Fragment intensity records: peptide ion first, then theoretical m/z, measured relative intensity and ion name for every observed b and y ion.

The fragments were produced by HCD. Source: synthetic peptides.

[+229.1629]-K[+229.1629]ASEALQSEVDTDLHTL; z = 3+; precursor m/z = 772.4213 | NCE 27
peak_mz=370.208 | rel_int=26.3 | assignment=y3+
peak_mz=437.774 | rel_int=15.8 | assignment=b4++
peak_mz=473.292 | rel_int=10.5 | assignment=b5++
peak_mz=483.293 | rel_int=10.5 | assignment=y4+
peak_mz=529.834 | rel_int=31.6 | assignment=b6++
peak_mz=593.863 | rel_int=42.1 | assignment=b7++
peak_mz=637.379 | rel_int=10.5 | assignment=b8++
peak_mz=699.367 | rel_int=5.3 | assignment=y6+
peak_mz=701.901 | rel_int=42.1 | assignment=b9++
peak_mz=751.435 | rel_int=36.8 | assignment=b10++
peak_mz=808.948 | rel_int=36.8 | assignment=b11++
peak_mz=814.394 | rel_int=5.3 | assignment=y7+
peak_mz=916.986 | rel_int=100.0 | assignment=b13++
peak_mz=973.528 | rel_int=42.1 | assignment=b14++
peak_mz=1129.537 | rel_int=10.5 | assignment=y10+

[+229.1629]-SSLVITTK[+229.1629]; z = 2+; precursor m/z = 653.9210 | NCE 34
peak_mz=317.202 | rel_int=30.0 | assignment=b1+
peak_mz=376.276 | rel_int=35.0 | assignment=y1+
peak_mz=404.234 | rel_int=36.0 | assignment=b2+
peak_mz=477.323 | rel_int=32.0 | assignment=y2+
peak_mz=517.318 | rel_int=67.0 | assignment=b3+
peak_mz=578.371 | rel_int=75.0 | assignment=y3+
peak_mz=616.387 | rel_int=100.0 | assignment=b4+
peak_mz=691.455 | rel_int=81.0 | assignment=y4+
peak_mz=729.471 | rel_int=60.0 | assignment=b5+
peak_mz=790.524 | rel_int=39.0 | assignment=y5+
peak_mz=830.518 | rel_int=20.0 | assignment=b6+
peak_mz=903.608 | rel_int=15.0 | assignment=y6+
peak_mz=931.566 | rel_int=5.0 | assignment=b7+
peak_mz=990.640 | rel_int=25.0 | assignment=y7+

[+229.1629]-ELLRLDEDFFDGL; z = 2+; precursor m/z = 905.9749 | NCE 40
peak_mz=132.102 | rel_int=10.0 | assignment=y1+
peak_mz=189.123 | rel_int=10.0 | assignment=y2+
peak_mz=304.150 | rel_int=2.0 | assignment=y3+
peak_mz=359.213 | rel_int=25.0 | assignment=b1+
peak_mz=472.297 | rel_int=25.0 | assignment=b2+
peak_mz=485.300 | rel_int=52.0 | assignment=b6++
peak_mz=549.821 | rel_int=12.0 | assignment=b7++
peak_mz=585.381 | rel_int=19.0 | assignment=b3+
peak_mz=607.335 | rel_int=100.0 | assignment=b8++
peak_mz=680.869 | rel_int=9.0 | assignment=b9++
peak_mz=741.482 | rel_int=3.0 | assignment=b4+
peak_mz=754.403 | rel_int=4.0 | assignment=b10++
peak_mz=811.917 | rel_int=18.0 | assignment=b11++
peak_mz=840.428 | rel_int=3.0 | assignment=b12++
peak_mz=969.593 | rel_int=6.0 | assignment=b6+
peak_mz=1098.636 | rel_int=2.0 | assignment=b7+
peak_mz=1213.663 | rel_int=17.0 | assignment=b8+
peak_mz=1360.731 | rel_int=2.0 | assignment=b9+
peak_mz=1452.737 | rel_int=2.0 | assignment=y12+